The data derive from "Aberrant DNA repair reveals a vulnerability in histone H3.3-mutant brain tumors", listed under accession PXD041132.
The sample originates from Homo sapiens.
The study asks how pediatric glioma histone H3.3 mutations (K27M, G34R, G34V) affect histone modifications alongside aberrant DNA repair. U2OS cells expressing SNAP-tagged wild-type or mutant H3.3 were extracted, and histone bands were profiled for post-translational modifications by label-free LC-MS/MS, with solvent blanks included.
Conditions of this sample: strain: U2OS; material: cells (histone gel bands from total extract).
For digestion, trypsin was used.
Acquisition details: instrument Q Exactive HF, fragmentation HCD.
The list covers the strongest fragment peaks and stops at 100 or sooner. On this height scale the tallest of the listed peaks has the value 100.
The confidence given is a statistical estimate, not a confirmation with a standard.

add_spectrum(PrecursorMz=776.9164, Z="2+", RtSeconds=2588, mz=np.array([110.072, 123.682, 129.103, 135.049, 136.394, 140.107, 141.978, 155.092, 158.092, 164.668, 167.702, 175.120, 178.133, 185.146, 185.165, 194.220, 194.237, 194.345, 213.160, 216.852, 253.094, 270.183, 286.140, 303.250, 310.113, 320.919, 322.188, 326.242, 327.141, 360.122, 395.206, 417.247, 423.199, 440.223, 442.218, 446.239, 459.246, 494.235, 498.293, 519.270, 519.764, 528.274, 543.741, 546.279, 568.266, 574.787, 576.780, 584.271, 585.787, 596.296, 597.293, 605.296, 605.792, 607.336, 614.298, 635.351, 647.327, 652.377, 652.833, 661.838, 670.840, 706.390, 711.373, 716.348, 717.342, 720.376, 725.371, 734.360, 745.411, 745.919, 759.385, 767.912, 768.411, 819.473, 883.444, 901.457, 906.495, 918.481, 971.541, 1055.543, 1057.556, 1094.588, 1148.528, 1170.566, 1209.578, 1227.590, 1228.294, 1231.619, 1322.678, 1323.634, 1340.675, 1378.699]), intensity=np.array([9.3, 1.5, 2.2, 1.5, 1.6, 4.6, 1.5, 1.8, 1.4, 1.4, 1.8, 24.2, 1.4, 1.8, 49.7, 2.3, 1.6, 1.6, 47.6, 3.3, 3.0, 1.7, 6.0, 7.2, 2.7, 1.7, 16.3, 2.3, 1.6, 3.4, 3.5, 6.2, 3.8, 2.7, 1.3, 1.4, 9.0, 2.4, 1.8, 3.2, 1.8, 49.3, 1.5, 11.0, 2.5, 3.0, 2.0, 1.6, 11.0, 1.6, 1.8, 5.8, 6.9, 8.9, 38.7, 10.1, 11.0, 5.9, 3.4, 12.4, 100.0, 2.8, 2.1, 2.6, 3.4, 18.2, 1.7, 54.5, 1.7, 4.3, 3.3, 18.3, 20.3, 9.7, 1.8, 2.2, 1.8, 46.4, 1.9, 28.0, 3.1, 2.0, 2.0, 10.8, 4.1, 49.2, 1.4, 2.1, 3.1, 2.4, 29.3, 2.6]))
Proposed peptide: LVIGDHK(prop)STSHFR (prob. 0.90)
Elemental formula: C69H109N21O20; Calculated monoisotopic mass: 1551.8158 Da; Intensity explained: 85%; Backbone bonds with an ion: 12 of 12; Protein: Small acidic protein (SMAP, O00193); Precursor neutral mass: 1551.818 Da; Residues whose order the peaks leave open: none
Annotation:
110.07 → Imm-H
158.09 → y1-NH3
175.12 → y1
185.17 → a2
213.16 → b2
253.09 → int. DH
270.18 → int. VIG
286.14 → int. IGD
310.11 → int. GDH
322.19 → y2
326.24 → b3
423.20 → int. IGDH
442.22 → y3-NH3
459.25 → y3
494.24 → int. GDHK(prop)
498.29 → b5
519.27 → y8-H2O++
519.76 → y8-NH3++
528.27 → y8++
546.28 → y4
576.78 → y9-H2O++
585.79 → y9++
605.30 → y10-H2O++
614.30 → y10++
635.35 → b6
647.33 → y5
661.84 → y11-H2O++
670.84 → y11++
711.37 → y12-H2O++
716.35 → y6-H2O
720.38 → y12++
734.36 → y6
767.91 → precursor-H2O++
768.41 → precursor-H2O++ M+1
819.47 → b7
901.46 → y7-NH3
918.48 → y7
1055.54 → y8
1094.59 → b10
1170.57 → y9
1209.58 → y10-H2O
1227.59 → y10
1340.68 → y11